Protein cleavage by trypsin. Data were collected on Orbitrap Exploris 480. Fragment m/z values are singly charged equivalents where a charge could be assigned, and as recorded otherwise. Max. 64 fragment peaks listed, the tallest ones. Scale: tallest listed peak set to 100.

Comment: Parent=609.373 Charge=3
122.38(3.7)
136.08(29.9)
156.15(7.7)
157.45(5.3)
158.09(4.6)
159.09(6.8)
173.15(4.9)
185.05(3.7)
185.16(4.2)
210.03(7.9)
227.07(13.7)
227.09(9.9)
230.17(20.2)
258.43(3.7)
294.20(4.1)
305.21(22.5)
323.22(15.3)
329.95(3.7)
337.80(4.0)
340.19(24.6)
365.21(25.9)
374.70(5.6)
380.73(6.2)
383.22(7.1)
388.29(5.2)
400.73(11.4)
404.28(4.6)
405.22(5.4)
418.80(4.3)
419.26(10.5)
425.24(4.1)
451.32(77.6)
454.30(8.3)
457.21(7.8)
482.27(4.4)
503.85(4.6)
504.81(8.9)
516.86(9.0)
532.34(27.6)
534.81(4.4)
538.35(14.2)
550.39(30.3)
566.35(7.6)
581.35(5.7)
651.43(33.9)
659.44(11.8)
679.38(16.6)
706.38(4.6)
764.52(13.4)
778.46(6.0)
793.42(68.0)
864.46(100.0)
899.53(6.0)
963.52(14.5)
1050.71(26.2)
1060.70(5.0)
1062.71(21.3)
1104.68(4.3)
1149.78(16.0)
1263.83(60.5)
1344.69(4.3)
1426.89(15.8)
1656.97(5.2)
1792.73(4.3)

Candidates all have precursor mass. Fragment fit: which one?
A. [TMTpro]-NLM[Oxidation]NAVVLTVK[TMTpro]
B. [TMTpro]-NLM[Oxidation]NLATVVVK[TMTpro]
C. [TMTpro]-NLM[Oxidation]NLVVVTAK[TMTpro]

Which one? A, [TMTpro]-NLM[Oxidation]NAVVLTVK[TMTpro]. Matched ions (b and y): 10 for A, 6 for B and 5 for C.

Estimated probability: 0.99
Annotation: 305.21 = tag ion, 419.26 = b(1), 451.32 = y(1), 532.34 = b(2), 550.39 = y(2), 651.43 = y(3), 679.38 = b(3), 764.52 = y(4), 793.42 = b(4), 864.46 = b(5), 899.53 = b(6)-CH4SO, 963.52 = b(6)